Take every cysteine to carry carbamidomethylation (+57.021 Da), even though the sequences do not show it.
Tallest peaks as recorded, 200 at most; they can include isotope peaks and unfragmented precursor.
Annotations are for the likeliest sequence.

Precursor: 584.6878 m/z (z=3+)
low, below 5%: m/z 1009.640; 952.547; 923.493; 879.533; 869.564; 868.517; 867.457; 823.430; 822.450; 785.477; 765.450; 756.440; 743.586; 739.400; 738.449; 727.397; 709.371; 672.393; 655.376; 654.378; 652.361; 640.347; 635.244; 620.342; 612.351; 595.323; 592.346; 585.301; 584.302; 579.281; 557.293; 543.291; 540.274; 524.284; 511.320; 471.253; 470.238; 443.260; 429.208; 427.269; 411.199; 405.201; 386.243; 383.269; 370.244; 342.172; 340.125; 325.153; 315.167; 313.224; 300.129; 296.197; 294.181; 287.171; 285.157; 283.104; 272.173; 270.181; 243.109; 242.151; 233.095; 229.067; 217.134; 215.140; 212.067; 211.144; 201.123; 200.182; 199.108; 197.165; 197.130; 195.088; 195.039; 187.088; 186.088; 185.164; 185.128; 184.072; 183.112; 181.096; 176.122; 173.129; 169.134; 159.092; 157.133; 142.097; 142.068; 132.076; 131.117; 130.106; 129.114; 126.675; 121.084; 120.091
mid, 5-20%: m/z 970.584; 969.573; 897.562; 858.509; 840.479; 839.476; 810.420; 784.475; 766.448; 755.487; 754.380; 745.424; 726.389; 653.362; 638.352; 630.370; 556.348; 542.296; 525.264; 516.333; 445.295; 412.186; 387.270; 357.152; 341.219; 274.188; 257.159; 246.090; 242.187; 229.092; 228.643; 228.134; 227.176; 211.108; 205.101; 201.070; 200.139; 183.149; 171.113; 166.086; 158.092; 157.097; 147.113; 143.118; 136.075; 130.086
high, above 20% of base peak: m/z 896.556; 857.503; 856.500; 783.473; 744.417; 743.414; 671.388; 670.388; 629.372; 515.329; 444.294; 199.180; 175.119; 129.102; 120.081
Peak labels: 129.114 imm R, 143.118 GL-CO internal, 158.092 y1-NH3, 171.113 GL internal, 175.119 y1, 176.122 y1 M+1, 186.088 NA internal, 199.180 LL-CO internal, 200.139 LN-CO internal, 200.182 LL-CO internal M+1, 227.176 LL internal, 228.134 LN internal, 229.092 NN internal, 242.151 AGI internal, 242.187 b2, 243.109 NAG internal, 257.159 y2-NH3, 270.181 GIV internal, 274.188 y2, 285.157 GLN internal, 300.129 NNA internal, 315.167 GSGL internal, 341.219 LNL internal, 357.152 NNAG internal, 370.244 y3-NH3, 386.243 b4, 387.270 y3, 427.269 y4-NH3, 443.260 b5, 444.294 y4, 445.295 y4 M+1, 515.329 y5, 516.333 y5 M+1, 556.348 b6, 612.351 y6-NH3, 629.372 y6, 630.370 y6 M+1, 653.362 b7-NH3, 670.388 b7, 671.388 b7 M+1, 672.393 b7 M+2, 726.389 y7-NH3, 727.397 y7-NH3 M+1, 743.414 y7, 744.417 y7 M+1, 745.424 y7 M+2, 766.448 b8-NH3, 783.473 b8, 784.475 b8 M+1, 785.477 b8 M+2, 839.476 y8-NH3, 840.479 y8-NH3 M+1, 856.500 y8, 857.503 y8 M+1, 858.509 y8 M+2, 879.533 b9-NH3, 896.556 b9, 897.562 b9 M+1, 952.547 y9-NH3, 969.573 y9, 970.584 y9 M+1, 1009.640 b10
Proposed peptide: LKGSGLNLLINNAGIVR
How sure: high
Theoretical neutral mass: 1751.0418 Da; Precursor error: -0.1 ppm; Share of listed intensity explained: 64%; Cleavages seen: 14 of 16; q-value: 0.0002; Residues the ladder does not order: L1-K2, G3-S4

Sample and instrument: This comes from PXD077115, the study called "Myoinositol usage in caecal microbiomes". The sample originates from Gallus gallus. Conditions of this sample: material: enrichment culture cell pellet from caecal digesta; treatment: 13C-labelled myo-inositol, 1 mM; dose: 1 mM; time: 8 hour incubation; medium: anaerobic minimal medium, 39 °C. Proteolysis was carried out with trypsin. Fragment spectra were generated by HCD and measured on Q Exactive HF.